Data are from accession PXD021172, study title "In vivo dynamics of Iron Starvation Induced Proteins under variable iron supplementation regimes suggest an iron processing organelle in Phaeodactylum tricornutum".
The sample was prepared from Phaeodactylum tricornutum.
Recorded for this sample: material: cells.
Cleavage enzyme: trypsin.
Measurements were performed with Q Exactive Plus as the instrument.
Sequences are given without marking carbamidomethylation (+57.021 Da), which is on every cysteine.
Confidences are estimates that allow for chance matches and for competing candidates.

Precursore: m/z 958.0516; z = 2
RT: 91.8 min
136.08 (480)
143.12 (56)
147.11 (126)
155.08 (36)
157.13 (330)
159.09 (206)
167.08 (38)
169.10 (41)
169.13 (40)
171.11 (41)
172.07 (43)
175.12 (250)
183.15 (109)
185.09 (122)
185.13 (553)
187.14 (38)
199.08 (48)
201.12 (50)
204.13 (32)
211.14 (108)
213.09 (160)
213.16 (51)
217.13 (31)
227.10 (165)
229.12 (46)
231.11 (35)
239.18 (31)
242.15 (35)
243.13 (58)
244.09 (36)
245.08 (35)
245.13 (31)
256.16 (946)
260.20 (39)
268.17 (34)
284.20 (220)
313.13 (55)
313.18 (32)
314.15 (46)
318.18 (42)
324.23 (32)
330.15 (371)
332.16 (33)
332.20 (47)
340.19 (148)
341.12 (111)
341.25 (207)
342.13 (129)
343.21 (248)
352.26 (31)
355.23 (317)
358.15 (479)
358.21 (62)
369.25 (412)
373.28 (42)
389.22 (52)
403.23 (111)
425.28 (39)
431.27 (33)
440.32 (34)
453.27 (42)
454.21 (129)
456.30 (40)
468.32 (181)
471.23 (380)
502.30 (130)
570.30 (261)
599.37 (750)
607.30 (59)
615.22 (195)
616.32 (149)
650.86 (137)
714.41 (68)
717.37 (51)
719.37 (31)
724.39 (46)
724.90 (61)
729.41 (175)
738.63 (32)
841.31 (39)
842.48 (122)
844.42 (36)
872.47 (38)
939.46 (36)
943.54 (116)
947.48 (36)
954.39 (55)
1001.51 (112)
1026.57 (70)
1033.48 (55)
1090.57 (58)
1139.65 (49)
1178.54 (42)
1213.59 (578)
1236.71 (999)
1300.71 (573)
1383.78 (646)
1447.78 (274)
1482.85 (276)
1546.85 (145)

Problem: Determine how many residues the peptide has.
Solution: 17 residues in total.

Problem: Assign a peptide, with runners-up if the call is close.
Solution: AIAIVFPLM(ox)TLLCIPAR
Est. probability: 99%

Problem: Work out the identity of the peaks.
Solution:
- 157.13: a2
- 175.12: y1
- 185.13: b2
- 256.16: b3
- 284.20: internal-AIV
- 341.25: a4
- 343.21: y3
- 358.21: internal-FPL
- 369.25: b4
- 431.27: internal-AIVF
- 440.32: a5
- 456.30: y4
- 468.32: b5
- 616.32: y5
- 650.86: y11++
- 724.39: y12++
- 724.90: y12++ isotope
- 729.41: y6
- 842.48: y7
- 943.54: y8
- 1026.57: y9-CH4SO
- 1090.57: y9
- 1139.65: y10-CH4SO
- 1236.71: y11-CH4SO
- 1300.71: y11
- 1383.78: y12-CH4SO
- 1447.78: y12
- 1482.85: y13-CH4SO
- 1546.85: y13

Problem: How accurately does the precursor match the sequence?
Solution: Since the calculated m/z is 958.0490, the error works out to +2.7 ppm.